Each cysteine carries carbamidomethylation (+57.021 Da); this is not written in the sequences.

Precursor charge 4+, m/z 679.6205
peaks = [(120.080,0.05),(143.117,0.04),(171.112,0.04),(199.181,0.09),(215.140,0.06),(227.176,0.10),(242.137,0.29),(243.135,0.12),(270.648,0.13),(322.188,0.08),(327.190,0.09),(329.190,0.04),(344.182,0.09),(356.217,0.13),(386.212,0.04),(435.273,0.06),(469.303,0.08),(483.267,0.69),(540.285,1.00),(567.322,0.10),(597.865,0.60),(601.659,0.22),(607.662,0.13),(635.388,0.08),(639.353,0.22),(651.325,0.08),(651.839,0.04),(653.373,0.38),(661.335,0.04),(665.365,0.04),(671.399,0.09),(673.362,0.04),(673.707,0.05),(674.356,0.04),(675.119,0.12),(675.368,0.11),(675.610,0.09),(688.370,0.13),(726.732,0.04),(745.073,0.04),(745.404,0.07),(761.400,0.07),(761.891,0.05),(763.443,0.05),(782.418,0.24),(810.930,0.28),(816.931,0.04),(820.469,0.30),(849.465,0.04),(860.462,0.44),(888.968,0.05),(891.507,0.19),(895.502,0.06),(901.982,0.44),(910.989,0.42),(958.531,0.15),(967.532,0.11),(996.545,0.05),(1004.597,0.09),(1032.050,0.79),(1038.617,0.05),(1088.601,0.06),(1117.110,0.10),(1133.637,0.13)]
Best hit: AVADASHVSWRLLDVVTLELGPGGPR
Confidence in the match: 0.90
Modified residues: none
Molecular formula: C121H195N35O36
Calculated monoisotopic mass: 2714.4504 Da
Mass error: +0.9 ppm
Intensity explained: 70%
Backbone bonds with an ion: 11 of 25
Stretches of unproven order: A1-V2, A3-D14, G24-R26
Fragment annotation:
| m/z | ion |
|---|---|
| 143.12 | a2 |
| 171.11 | b2 |
| 199.18 | LL-28 internal |
| 215.14 | TL internal |
| 227.18 | LL internal |
| 242.14 | y5^2 |
| 243.14 | LE internal |
| 270.65 | y6^2 |
| 327.19 | y7^2 |
| 329.19 | y3 |
| 344.18 | TLE internal |
| 356.22 | LEL internal |
| 386.21 | y4 |
| 483.27 | y5 |
| 540.29 | y6 |
| 607.66 | b17^3 |
| 653.37 | y7 |
| 675.12 | parent-18^4 |
| 675.37 | parent-17^4 |
| 688.37 | b19^3 |
| 745.07 | b21^3 |
| 745.40 | b21^3+i |
| 761.40 | b14^2 |
| 782.42 | y8 |
| 810.93 | b15^2 |
| 860.46 | b16^2 |
| 895.50 | y9 |
| 901.98 | b17-18^2 |
| 910.99 | b17^2 |
| 958.53 | b18-18^2 |
| 967.53 | b18^2 |
| 996.55 | y10 |
| 1032.05 | b19^2 |
| 1088.60 | b20^2 |
| 1117.11 | b21^2 |

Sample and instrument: Sample conditions: run type: standard. For these spectra the fragmentation method was HCD. These are synthetic peptides, not a digest.